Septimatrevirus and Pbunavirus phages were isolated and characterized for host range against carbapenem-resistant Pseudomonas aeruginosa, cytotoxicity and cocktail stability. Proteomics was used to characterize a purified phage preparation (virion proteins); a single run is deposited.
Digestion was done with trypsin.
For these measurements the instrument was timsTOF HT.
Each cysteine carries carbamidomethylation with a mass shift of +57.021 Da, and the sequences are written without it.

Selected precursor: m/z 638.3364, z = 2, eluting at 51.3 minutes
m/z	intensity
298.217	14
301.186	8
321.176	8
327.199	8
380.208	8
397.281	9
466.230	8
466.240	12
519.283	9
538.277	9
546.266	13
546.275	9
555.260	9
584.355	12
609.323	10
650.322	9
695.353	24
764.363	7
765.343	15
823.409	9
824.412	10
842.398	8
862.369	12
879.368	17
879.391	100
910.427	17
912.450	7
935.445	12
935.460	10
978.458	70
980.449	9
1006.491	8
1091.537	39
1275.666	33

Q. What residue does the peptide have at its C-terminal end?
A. Lysine [K].

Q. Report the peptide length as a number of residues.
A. 12 residues long.

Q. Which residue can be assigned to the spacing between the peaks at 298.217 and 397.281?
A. Peak-to-peak difference 99.064; matches valine (V), residue mass 99.068.

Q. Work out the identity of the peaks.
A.
298.217: b3
327.199: y3-H2O
397.281: b4
519.283: y5
546.275: y10++
609.323: b6-NH3
650.322: y6
765.343: y7
862.369: y8-NH3
879.391: y8
978.458: y9
1091.537: y10
1275.666: p

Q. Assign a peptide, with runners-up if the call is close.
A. ALIVNDMSSTPK
Reliability: 99%

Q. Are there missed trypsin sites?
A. No site was missed.

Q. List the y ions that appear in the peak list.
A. y5, y6, y7, y8, y9 and y10.